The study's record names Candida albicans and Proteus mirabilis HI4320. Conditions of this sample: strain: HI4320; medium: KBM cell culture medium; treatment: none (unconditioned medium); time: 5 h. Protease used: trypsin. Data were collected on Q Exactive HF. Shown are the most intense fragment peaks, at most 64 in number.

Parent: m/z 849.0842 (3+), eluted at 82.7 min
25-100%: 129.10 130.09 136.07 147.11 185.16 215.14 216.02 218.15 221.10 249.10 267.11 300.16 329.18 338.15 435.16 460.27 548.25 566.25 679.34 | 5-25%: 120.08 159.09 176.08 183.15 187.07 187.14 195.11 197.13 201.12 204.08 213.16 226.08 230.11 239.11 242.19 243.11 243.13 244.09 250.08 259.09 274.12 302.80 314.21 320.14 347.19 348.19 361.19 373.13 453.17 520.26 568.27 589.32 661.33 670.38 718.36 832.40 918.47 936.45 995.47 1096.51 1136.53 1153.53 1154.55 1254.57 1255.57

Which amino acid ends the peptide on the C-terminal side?
K (lysine).

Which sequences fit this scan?
EHADLLKEINQTGTYNEEIEAK (confidence 99%)

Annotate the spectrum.
y1-H2O at 129.10, y1-NH3 at 130.09, immonium Y at 136.07, y1 at 147.11, int. AD at 187.07, y2-NH3 at 201.12, int. EI-CO at 215.14, y2 at 218.15, int. NE-H2O at 226.08, int. QT at 230.11, a2 at 239.11, int. LK at 242.19, int. NQ at 243.11, int. EI at 243.13, int. NE at 244.09, b2-H2O at 249.10, int. EE at 259.09, b2 at 267.11, int. ADL at 300.16, b3-H2O at 320.14, y3-H2O at 329.18, b3 at 338.15, y3 at 347.19, int. NEE at 373.13, b4-H2O at 435.16, b4 at 453.17, y4 at 460.27, b5-H2O at 548.25, b5 at 566.25, y10-H2O^2+ at 568.27, y5 at 589.32, b6-H2O at 661.33, b6 at 679.34, y6 at 718.36, y7 at 832.40, b8-H2O at 918.47, y8 at 995.47, y9 at 1096.51, y10 at 1153.53, y11 at 1254.57, y11 iso1 at 1255.57

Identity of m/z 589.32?
m/z 589.32 is labelled y5, which refers to the last 5 residues (EIEAK), charge 1+.

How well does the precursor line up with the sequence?
The calculated value is m/z 849.0854, and the resulting error is -1.4 ppm.

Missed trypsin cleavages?
1, namely after K7.

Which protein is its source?
ATP synthase subunit alpha (atpA, B4F0E5, Proteus mirabilis), residues 478 to 499.